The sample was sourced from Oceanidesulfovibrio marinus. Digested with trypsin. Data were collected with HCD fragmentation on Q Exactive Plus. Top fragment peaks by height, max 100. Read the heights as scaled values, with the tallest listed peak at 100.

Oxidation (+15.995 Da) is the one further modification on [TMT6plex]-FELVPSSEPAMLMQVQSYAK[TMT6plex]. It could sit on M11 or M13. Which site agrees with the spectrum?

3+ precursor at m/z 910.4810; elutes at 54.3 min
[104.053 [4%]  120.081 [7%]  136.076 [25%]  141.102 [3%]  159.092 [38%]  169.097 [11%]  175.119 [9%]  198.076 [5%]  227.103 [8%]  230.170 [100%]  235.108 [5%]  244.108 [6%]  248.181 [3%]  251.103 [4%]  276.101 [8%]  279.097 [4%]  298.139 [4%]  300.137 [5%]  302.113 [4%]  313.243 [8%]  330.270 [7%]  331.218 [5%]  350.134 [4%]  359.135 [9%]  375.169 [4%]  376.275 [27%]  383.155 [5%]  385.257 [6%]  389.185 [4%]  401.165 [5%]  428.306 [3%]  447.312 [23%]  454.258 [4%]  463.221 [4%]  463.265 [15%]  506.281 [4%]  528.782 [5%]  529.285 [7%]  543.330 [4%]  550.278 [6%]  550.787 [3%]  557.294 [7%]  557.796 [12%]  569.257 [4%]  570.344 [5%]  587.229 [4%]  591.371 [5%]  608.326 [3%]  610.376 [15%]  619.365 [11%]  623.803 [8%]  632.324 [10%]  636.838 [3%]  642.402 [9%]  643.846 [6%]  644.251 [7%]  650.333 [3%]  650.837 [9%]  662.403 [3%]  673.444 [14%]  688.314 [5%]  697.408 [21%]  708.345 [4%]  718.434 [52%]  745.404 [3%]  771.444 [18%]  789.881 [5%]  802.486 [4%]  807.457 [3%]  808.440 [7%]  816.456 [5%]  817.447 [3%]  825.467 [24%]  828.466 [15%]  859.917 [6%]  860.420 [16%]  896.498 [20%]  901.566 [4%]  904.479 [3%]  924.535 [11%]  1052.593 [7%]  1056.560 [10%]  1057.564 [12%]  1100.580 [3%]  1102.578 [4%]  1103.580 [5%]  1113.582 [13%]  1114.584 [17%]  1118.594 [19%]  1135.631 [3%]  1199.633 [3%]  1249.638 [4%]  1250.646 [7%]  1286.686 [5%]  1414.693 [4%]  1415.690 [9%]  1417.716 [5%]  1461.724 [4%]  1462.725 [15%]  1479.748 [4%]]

The site turns out to be M13: [TMT6plex]-FELVPSSEPAMLM[Oxidation]QVQSYAK[TMT6plex]. Judged by y8 at 1199.633 and b11 at 1417.716, the fit is to M13 and not to M11.

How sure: near certain
Fragment ions: cleaved tag 230.170 | b4 718.434 | y1 376.275 | imm(Y) 136.076 | y5 825.467 | y2 447.312 | y4 697.408 | b8 1118.594 | y3 610.376 | b3 619.365 | y6 924.535 | imm(F) 120.081 | y7 1052.593 | y5-NH3 808.440 | b10 1286.686 | internal PAM 300.137 | y18-H2O++ 1103.580 | a3 591.371 | internal PAMLM[Oxidation]Q 688.314 | b11 1417.716 | internal PSSE 401.165 | imm(M) 104.053 | internal M[Oxidation]QV 375.169 | b2 506.281 | internal LM[Oxidation]Q 389.185 | internal EPA 298.139 | internal PSSEPA 569.257 | y6-NH3++ 454.258 | b8-H2O 1100.580 | y8 1199.633 | y5-H2O 807.457 | parent-H2O+++ 904.479 | y8-CH4SO 1135.631